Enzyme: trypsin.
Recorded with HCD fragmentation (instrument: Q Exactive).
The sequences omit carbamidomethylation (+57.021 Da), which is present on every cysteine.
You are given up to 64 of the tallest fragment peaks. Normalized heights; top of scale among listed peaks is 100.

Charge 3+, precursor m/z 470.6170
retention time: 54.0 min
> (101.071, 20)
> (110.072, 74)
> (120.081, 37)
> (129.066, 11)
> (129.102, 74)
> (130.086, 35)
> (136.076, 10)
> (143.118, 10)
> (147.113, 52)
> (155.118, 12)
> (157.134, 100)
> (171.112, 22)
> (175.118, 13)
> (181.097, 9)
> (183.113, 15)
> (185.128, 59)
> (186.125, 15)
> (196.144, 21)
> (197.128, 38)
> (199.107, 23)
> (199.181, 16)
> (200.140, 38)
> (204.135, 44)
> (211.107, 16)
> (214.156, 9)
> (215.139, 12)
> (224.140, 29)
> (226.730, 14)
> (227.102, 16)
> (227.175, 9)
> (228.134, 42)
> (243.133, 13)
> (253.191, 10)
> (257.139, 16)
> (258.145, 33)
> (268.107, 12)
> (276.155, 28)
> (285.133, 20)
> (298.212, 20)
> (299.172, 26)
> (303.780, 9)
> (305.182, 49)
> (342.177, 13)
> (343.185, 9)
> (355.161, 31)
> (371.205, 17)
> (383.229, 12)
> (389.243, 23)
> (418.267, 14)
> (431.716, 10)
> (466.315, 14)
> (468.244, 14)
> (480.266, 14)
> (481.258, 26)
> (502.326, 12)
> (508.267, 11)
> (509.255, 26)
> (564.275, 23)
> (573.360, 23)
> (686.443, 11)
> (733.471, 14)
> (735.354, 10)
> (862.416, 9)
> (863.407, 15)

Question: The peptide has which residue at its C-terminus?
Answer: Lysine [K].

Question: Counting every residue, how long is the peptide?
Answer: It has 13 residues.

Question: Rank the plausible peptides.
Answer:
1) ALNLNPTLALIEK	99%

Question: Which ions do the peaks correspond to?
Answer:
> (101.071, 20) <?>
> (110.072, 74) <?>
> (120.081, 37) <?>
> (129.066, 11) <?>
> (129.102, 74) <y1-H2O+>
> (130.086, 35) <y1-NH3+>
> (136.076, 10) <?>
> (143.118, 10) <?>
> (147.113, 52) <y1+>
> (155.118, 12) <?>
> (157.134, 100) <a2+>
> (171.112, 22) <?>
> (175.118, 13) <?>
> (181.097, 9) <?>
> (183.113, 15) <?>
> (185.128, 59) <b2+>
> (186.125, 15) <?>
> (196.144, 21) <?>
> (197.128, 38) <?>
> (199.107, 23) <?>
> (199.181, 16) <?>
> (200.140, 38) <?>
> (204.135, 44) <?>
> (211.107, 16) <?>
> (214.156, 9) <?>
> (215.139, 12) <?>
> (224.140, 29) <?>
> (226.730, 14) <?>
> (227.102, 16) <?>
> (227.175, 9) <?>
> (228.134, 42) <?>
> (243.133, 13) <?>
> (253.191, 10) <?>
> (257.139, 16) <?>
> (258.145, 33) <y2-H2O+>
> (268.107, 12) <?>
> (276.155, 28) <y2+>
> (285.133, 20) <?>
> (298.212, 20) <internal LAL>
> (299.172, 26) <b3+>
> (303.780, 9) <?>
> (305.182, 49) <?>
> (342.177, 13) <internal NLN>
> (343.185, 9) <?>
> (355.161, 31) <?>
> (371.205, 17) <?>
> (383.229, 12) <internal PTLA>
> (389.243, 23) <y3+>
> (418.267, 14) <?>
> (431.716, 10) <?>
> (466.315, 14) <?>
> (468.244, 14) <?>
> (480.266, 14) <?>
> (481.258, 26) <?>
> (502.326, 12) <y4+>
> (508.267, 11) <?>
> (509.255, 26) <?>
> (564.275, 23) <?>
> (573.360, 23) <y5+>
> (686.443, 11) <y6+>
> (733.471, 14) <?>
> (735.354, 10) <?>
> (862.416, 9) <?>
> (863.407, 15) <?>